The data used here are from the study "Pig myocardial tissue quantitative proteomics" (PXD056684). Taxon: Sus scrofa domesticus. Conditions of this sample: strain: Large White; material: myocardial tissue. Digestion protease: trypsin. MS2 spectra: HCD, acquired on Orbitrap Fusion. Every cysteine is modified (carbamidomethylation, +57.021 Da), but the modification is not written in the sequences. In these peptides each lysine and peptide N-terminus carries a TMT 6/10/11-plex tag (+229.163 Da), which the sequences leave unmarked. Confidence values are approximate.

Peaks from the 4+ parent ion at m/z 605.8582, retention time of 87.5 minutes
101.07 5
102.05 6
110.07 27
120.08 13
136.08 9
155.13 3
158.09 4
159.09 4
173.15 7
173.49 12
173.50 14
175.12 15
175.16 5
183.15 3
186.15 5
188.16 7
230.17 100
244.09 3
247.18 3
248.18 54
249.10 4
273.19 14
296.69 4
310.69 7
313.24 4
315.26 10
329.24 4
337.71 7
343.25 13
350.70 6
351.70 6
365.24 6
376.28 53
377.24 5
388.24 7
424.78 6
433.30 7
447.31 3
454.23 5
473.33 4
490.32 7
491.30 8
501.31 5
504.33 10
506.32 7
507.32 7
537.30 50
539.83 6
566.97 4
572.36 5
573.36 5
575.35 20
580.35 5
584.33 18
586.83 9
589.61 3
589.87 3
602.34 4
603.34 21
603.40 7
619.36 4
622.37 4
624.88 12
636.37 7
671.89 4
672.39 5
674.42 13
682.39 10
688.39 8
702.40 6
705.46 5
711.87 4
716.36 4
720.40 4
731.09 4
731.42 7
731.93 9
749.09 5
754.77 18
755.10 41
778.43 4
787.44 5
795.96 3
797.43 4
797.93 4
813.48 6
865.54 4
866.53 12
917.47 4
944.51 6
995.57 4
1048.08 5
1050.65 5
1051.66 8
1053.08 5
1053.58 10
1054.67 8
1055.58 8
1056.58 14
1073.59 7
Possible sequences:
#1 FSRPLQDVVATEKDK (0.99)
Molecular formula: C100[13C]12H185N24[15N]3O31; Neutral mass: 2419.404 Da; Order not fixed by the main ion series: S2-R3, P4-L5, T11-E12
Fragment ions:
* 230.17 = cleaved tag
* 376.28 = y1
* 537.30 = b7²⁺
* 603.34 = b3-NH3
* 575.35 = y6²⁺
* 120.08 = Imm-F
* 674.42 = y8²⁺
* 624.88 = y7²⁺
* 682.39 = b14³⁺
* 731.93 = y9²⁺
* 586.83 = b8²⁺
* 1055.58 = b7-H2O
* 491.30 = y2
* 636.37 = b9²⁺
* 310.69 = b3²⁺
* 1073.59 = b7
* 813.48 = b5-NH3
* 424.78 = y3²⁺
* 350.70 = b4-NH3²⁺
* 102.05 = Imm-E
* 539.83 = y5²⁺
* 377.24 = b1
* 101.07 = Imm-Q
* 454.23 = int(PLQD)
* 787.44 = y10-NH3²⁺
* 672.39 = b10²⁺ isotope
* 671.89 = b10²⁺
* 795.96 = y10²⁺